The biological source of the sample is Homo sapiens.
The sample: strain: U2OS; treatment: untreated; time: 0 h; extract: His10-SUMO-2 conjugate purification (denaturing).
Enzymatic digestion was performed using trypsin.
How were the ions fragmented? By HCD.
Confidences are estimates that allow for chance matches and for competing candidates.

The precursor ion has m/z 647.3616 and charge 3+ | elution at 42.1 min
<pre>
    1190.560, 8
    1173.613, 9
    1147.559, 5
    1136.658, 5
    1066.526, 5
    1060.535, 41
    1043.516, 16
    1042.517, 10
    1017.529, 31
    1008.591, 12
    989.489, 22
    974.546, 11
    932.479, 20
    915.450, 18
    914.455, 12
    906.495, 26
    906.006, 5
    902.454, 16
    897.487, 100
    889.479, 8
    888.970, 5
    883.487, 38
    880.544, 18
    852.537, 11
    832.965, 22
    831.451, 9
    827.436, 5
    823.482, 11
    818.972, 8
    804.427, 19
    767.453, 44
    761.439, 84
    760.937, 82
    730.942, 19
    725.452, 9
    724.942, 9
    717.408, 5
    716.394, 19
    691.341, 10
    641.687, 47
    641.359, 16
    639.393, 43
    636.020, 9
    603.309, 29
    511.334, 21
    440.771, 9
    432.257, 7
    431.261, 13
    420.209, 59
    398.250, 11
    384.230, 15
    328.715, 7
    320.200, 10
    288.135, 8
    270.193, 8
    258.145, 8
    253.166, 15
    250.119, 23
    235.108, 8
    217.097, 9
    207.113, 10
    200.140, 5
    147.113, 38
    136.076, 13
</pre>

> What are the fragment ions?
147.113 y1 +K
420.209 y4 +SGE
691.341 y6 +RD
804.427 y7 +L
932.479 y8 +Q
1060.535 y9 +Q
1173.613 y10 +L
270.193 b2 +LR
398.250 b3 +Q
511.334 b4 +L
639.393 b5 +Q
320.200 b5^2+
767.453 b6 +Q
384.230 b6^2+
880.544 b7 +L
440.771 b7^2+
1008.591 b8 +Q
1136.658 b9 +Q
760.937 b12^2+ +LRD
832.965 b14^2+ +SG
897.487 b15^2+ +E
258.145 y2-18
915.450 y8-17
1042.517 y9-18
1043.516 y9-17
827.436 y14-17^2+
253.166 b2-17
432.257 b7-17^2+
888.970 b15-17^2+
852.537 a7
641.359 parent-18^3+
641.687 parent-17^3+
761.439 b12^2+ isotope
889.479 b15-17^2+ isotope

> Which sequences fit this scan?
1) LRQLQQLQQLRDSGEK [99%]